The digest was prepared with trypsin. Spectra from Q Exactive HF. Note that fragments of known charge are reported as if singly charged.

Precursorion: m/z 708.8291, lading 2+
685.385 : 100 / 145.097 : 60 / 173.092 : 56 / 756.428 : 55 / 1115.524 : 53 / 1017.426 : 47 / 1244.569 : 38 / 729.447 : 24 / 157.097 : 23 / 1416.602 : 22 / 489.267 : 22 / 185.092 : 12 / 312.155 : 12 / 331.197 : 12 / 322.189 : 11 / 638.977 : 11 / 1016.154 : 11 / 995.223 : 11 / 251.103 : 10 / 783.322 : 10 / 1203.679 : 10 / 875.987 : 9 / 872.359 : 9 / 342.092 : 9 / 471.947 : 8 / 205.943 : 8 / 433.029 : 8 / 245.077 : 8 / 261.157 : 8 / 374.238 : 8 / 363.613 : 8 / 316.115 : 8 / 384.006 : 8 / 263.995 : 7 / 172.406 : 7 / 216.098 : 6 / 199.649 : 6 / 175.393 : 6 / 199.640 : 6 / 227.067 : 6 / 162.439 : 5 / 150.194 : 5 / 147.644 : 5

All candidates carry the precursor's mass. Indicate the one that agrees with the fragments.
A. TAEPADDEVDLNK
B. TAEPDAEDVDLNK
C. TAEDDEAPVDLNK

Answer: C

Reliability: secure, 99%
Ion assignments:
a2 145.097
b2 173.092
int. ED-H2O 227.067
int. ED 245.077
y2 261.157
int. PVD 312.155
int. AED 316.115
y3 374.238
y4 489.267
y6 685.385
y7 756.428
y10 1115.524
y11 1244.569